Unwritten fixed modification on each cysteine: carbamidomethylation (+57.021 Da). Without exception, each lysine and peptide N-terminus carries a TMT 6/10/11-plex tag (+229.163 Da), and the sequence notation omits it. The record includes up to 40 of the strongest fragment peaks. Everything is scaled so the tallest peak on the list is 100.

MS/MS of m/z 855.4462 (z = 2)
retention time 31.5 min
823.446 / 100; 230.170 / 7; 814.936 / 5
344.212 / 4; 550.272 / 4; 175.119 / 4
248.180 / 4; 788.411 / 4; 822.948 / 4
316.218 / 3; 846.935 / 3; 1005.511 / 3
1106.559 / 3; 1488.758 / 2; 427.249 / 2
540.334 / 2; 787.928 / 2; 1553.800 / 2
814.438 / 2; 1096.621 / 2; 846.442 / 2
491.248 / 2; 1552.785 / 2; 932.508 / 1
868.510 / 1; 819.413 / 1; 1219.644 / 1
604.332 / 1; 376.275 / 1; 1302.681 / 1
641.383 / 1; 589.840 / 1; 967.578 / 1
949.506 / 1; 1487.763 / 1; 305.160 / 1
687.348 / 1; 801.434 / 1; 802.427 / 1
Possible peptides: {"NM[Oxidation]LTGGIVENNFR": "near certain, 99%"}
PTMs: oxidation on M2 | Precursor mass error: +0.5 ppm | Bonds covered: 7 of 12 | From protein: Elongation factor P (efp, A0A6P1ZJR4) | Organism: Oceanidesulfovibrio marinus | Observed mass: 1708.878 Da
Peaks accounted for:
ion	m/z
y1	175.119
tag ion	230.170
y2-NH3	305.160
a1	316.218
b1	344.212
b2-CH4SO	427.249
b2	491.248
b3-CH4SO	540.334
y4	550.272
b3	604.332
b4-CH4SO	641.383
precursor-CH4SO++	823.446
precursor-H2O++	846.442
precursor-NH3++	846.935
b7-CH4SO	868.510
b7	932.508
b8-CH4SO	967.578
y9	1005.511
b9-CH4SO	1096.621
y10	1106.559
y11	1219.644
y12-CH4SO	1302.681

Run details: This sample is of Oceanidesulfovibrio marinus origin. The sample: run type: fraction series; strain: CS1; material: cells. Digest: trypsin. These are HCD spectra acquired on Q Exactive Plus.